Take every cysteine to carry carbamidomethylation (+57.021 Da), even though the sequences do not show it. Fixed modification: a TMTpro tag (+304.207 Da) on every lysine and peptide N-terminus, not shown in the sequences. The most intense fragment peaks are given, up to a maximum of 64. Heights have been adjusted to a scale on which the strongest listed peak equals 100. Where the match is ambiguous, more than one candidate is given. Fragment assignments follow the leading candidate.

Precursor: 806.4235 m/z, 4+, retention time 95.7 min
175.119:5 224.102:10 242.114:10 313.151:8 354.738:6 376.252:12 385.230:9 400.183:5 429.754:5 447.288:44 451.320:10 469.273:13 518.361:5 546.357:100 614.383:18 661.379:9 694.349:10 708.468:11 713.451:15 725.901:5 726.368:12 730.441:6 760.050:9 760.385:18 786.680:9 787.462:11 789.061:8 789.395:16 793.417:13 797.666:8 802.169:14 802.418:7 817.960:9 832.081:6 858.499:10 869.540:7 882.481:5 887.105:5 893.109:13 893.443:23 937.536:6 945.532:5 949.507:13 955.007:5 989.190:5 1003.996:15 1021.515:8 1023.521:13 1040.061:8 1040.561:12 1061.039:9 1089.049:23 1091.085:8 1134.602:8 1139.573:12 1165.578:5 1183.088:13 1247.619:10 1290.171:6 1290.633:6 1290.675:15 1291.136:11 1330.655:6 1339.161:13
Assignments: 175.119 y1 +R, 708.468 y3 +KT, 354.738 y3 2+, 937.536 y5 +ND, 469.273 y5 2+, 661.379 y8 2+ +LRD, 725.901 y9 2+ +E, 817.960 y11 2+ +AL, 882.481 y12 2+ +E, 1003.996 y13 2+ +Y(ph), 1089.049 y15 2+ +GI, 726.368 y15 3+, 1139.573 y16 2+ +T, 760.050 y16 3+, 1183.088 y17 2+ +S, 789.061 y17 3+, 1290.633 y20 2+ +SGA, 1339.161 y21 2+ +P, 893.109 y21 3+, 376.252 b1 +A, 447.288 b2 +A, 546.357 b3 +V, 730.441 b5 +PS, 787.462 b6 +G, 858.499 b7 +A, 945.532 b8 +S, 1330.655 y21-NH3 2+, 518.361 a3, 802.169 prec-NH3 4+, 224.102 int(PSG-H2O), 242.114 int(PSG), 313.151 int(PSGA), 400.183 int(PSGAS), 760.385 y16 3+ 13C, 789.395 y17 3+ 13C, 802.418 prec-NH3 4+ 13C, 893.443 y21 3+ 13C, 1291.136 y20 2+ 13C
Interpretation: AAVPSGASTGIY(ph)EALELRDNDKTR, secure, 99%
Elemental formula: C123[13C]14H227N34[15N]4O48P | Calculated monoisotopic mass: 3221.6579 Da | Share of listed intensity explained: 68% | Bond coverage: 17 of 23 | Source protein: Alpha-enolase (ENO1, P06733)

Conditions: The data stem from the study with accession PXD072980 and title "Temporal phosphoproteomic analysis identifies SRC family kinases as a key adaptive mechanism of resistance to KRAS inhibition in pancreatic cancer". The sample material stems from Homo sapiens. Digestion was done with trypsin. Measured on Orbitrap Exploris 480 (HCD).